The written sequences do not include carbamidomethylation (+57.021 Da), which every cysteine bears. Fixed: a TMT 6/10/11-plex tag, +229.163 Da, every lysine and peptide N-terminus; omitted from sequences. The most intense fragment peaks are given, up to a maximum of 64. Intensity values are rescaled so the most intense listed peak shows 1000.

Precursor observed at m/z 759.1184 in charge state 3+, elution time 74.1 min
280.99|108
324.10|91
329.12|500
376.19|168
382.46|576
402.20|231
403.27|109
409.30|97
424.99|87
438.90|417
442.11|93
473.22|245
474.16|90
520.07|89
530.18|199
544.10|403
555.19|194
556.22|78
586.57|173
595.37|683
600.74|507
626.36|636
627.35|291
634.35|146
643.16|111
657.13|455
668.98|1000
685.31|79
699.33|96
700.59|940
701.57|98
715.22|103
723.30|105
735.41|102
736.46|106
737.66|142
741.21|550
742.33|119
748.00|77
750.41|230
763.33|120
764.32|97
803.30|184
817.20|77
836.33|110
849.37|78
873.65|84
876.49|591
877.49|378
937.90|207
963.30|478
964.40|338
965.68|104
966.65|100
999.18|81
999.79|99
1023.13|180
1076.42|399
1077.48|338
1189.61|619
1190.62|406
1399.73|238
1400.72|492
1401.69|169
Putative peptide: VIIAHLPLLICCLQGLGR (prob. 99%)
Elemental formula: C100[13C]4H180N27[15N]O24S2
Calculated monoisotopic mass: 2274.3271 Da
Mass error: +2.7 ppm
Share of listed intensity explained: 65%
Bonds covered: 12 of 17
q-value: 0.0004
Taxon: Homo sapiens
Measured neutral mass: 2274.333 Da
Order taken from the database: P7-L8, C12-L13, G15-R18
Assigned peaks:
329.12  b1
382.46  b5++
402.20  y4
438.90  b6++
442.11  b2
530.18  y5
544.10  b8++
555.19  b3
556.22  b3 isotope
595.37  y10++
600.74  b9++
626.36  b4
627.35  b4 isotope
657.13  b10++
700.59  y12++
735.41  a5
748.00  y13-H2O++
763.33  b5
803.30  y7
873.65  b13++
876.49  b6
877.49  b6 isotope
937.90  b14++
963.30  y8
964.40  y8 isotope
1076.42  y9
1077.48  y9 isotope
1189.61  y10
1190.62  y10 isotope
1399.73  y12

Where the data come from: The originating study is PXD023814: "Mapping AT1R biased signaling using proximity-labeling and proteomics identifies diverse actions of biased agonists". Sample source (organism): Homo sapiens. Conditions of this sample: material: cells (streptavidin-enriched proximity-labeled proteins); genotype: doxycycline-inducible AT1R-APEX overexpression; extract: biotin-streptavidin enrichment; method: TMT multiplexed labeling, Orbitrap. Proteolytic enzyme: trypsin. Ion dissociation was performed by CID. Fragment tolerance: 0.5 m/z.